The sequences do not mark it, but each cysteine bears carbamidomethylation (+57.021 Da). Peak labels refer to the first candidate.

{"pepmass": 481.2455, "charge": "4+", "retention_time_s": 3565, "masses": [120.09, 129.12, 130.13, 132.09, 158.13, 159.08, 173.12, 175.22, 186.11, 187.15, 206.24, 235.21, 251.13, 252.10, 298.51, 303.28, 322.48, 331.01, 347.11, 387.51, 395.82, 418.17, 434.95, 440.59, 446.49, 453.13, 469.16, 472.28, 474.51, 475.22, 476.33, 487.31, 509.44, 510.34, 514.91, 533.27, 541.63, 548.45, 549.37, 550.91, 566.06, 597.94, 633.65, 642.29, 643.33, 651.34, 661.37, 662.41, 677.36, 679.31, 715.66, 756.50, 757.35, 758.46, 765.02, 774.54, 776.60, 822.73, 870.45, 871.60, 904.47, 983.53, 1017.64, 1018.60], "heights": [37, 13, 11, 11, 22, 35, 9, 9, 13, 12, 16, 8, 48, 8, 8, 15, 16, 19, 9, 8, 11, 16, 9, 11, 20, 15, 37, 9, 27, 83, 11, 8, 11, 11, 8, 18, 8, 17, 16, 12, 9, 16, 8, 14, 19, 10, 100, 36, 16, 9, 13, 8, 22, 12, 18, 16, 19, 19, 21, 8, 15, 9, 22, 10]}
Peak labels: 120.09 is imm F, 129.12 is y1-18, 159.08 is imm W, 251.13 is a2, 303.28 is y2, 387.51 is y6^2, 418.17 is y3, 475.22 is y4, 476.33 is y4 iso1, 597.94 is y14^3, 643.33 is y5-18, 651.34 is y10^2, 661.37 is y5, 662.41 is y5 iso1, 715.66 is y11^2 or b11-18^2, 757.35 is y6-17, 758.46 is y6-17 iso1, 765.02 is y12^2, 774.54 is y6, 822.73 is y13^2
Proposed peptide: MFDVQREELIWGDRK
Probability: 99%
Formula: C85H132N24O25S
Matched intensity: 48%
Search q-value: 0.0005
Protein match: Polyribonucleotide nucleotidyltransferase (pnp, A9W8P8)
Protein's organism: Methylorubrum extorquens
Observed mass: 1920.953 Da
Residues the ladder does not order: V4-Q5, R6-L9, R14-K15

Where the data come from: The sample analysed here came from Methylorubrum extorquens PA1. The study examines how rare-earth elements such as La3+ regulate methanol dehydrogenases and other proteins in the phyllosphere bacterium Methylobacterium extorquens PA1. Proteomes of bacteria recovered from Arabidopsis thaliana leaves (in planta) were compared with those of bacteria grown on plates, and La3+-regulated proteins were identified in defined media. Conditions of this sample: strain: PA1; material: bacterial cells; setting: in planta (Arabidopsis thaliana phyllosphere). Enzymatic digestion was performed using trypsin. Instrument: Orbitrap Fusion (fragmentation by HCD). The fragment scans are low resolution (about ±0.5 m/z).